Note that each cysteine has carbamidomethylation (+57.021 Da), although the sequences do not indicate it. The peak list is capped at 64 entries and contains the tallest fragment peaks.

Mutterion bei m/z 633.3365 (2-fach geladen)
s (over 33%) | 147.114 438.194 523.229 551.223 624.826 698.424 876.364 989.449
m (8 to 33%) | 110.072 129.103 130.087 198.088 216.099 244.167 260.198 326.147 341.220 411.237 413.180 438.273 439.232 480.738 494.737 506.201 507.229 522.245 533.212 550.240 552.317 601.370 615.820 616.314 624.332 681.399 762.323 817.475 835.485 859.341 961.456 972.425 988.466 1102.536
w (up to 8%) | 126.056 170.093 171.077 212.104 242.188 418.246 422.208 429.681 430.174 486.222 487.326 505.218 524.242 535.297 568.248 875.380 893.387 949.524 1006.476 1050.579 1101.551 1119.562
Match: QSTNHPNNLLK, secure, 99%
Modified residues: none
Formula: C53H88N18O18
Calculated monoisotopic mass: 1264.6524 Da
Precursor mass error: +4.8 ppm
Explained intensity: 73%
Bond coverage: 9 of 10
From protein: Zinc finger and BTB domain-containing protein 39 (ZBTB39, O15060)
Protein positions: 8-18
Protein's organism: Homo sapiens
Residues the ladder does not order: Q1-S2
Assigned peaks: 110.072 imm H | 129.103 y1-H2O | 130.087 y1-NH3 | 147.114 y1 | 198.088 b2-H2O | 212.104 internal-PN | 216.099 b2 | 242.188 y2-H2O | 260.198 y2 | 326.147 internal-PNN | 341.220 internal-NLL | 413.180 b4-H2O | 418.246 y7(2+) | 438.194 b8-H2O(2+) | 439.232 internal-PNNL | 487.326 y4 | 494.737 b9-H2O(2+) | 550.240 b5-H2O | 551.223 b5-NH3 | 552.317 internal-PNNLL | 568.248 b5 | 601.370 y5 | 624.332 prec-H2O(2+) | 624.826 prec-NH3(2+) | 681.399 y6-NH3 | 698.424 y6 | 762.323 b7-NH3 | 835.485 y7 | 875.380 b8-H2O | 876.364 b8-NH3 | 893.387 b8 | 949.524 y8 | 988.466 b9-H2O | 989.449 b9-NH3 | 1006.476 b9 | 1050.579 y9 | 1101.551 b10-H2O | 1102.536 b10-NH3 | 1119.562 b10

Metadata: Species sampled: Homo sapiens. The fragmentation method was HCD.